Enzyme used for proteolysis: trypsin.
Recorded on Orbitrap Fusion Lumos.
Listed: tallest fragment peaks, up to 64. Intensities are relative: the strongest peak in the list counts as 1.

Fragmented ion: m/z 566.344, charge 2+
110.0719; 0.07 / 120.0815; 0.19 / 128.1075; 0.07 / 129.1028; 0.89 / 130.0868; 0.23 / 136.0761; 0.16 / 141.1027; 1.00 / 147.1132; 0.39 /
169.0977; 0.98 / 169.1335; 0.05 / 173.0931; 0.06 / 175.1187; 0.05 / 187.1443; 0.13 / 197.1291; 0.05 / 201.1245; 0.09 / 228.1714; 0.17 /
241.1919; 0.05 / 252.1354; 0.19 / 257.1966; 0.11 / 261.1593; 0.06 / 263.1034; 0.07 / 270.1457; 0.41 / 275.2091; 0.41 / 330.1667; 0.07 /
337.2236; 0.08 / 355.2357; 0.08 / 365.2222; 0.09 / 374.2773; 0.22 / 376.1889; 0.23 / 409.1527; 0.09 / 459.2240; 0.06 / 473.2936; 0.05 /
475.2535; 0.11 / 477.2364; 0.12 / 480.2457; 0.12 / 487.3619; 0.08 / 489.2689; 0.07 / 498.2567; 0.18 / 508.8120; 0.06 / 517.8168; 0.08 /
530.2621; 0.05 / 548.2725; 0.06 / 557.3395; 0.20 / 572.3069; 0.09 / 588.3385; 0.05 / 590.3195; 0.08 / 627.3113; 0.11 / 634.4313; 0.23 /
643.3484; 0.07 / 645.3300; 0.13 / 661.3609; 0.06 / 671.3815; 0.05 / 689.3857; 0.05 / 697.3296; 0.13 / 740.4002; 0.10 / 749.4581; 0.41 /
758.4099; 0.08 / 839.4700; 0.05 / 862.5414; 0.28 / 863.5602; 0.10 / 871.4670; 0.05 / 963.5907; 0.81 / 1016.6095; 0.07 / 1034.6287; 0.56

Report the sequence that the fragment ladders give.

Neutral precursor mass: 1130.673 Da, from m/z 566.344 at charge 2+.

y ions: C-terminus first, starting mass water plus a proton (19.018):
y1 147.1132: +128.0954 = K
y2 275.2091: +128.0959 = K
y3 374.2773: +99.0682 = V
y4 487.3619: +113.0846 = L/I
y5 634.4313: +147.0694 = F
y6 749.4581: +115.0268 = D
y7 862.5414: +113.0833 = L/I
y8 963.5907: +101.0493 = T
y9 1034.6287: +71.0380 = A
Final y -> MH+: 97.05 = P

b series from the N-terminal end, starting value H+ (1.007):
b2 169.0977: +168.0904 = a gap, perhaps A + P
b3 270.1457: +101.0480 = T
b5 498.2567: +228.1110 = a gap, perhaps D + L/I, or E + V, or M + P
b6 645.3300: +147.0733 = F
b7 758.4099: +113.0799 = L/I
From the final b ion to the full peptide (MH+, water subtracted): 355.26 = a stretch of undetermined residues

PATIDFIVKK matches; calculated mass 1130.670 Da. The steps do not tell L from I, so the letters chosen there are not shown by the ladders.

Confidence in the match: high
Fragment ions:
- imm F, 120.0815
- y1-H2O, 129.1028
- y1-NH3, 130.0868
- a2, 141.1027
- y1, 147.1132
- b2, 169.0977
- AT internal, 173.0931
- VK internal, 228.1714
- b3-H2O, 252.1354
- y2-H2O, 257.1966
- FI internal, 261.1593
- DF internal, 263.1034
- b3, 270.1457
- y2, 275.2091
- TID internal, 330.1667
- b4-H2O, 365.2222
- y3, 374.2773
- IDF internal, 376.1889
- y8-H2O^2+, 473.2936
- DFIV internal, 475.2535
- TIDF internal, 477.2364
- b5-H2O, 480.2457
- y4, 487.3619
- IDFI internal, 489.2689
- b5, 498.2567
- y9-H2O^2+, 508.8120
- y9^2+, 517.8168
- precursor-H2O^2+, 557.3395
- b6-H2O, 627.3113
- y5, 634.4313
- b6, 645.3300
- b7-H2O, 740.4002
- y6, 749.4581
- b7, 758.4099
- b8-H2O, 839.4700
- y7, 862.5414
- y8, 963.5907
- y9-H2O, 1016.6095
- y9, 1034.6287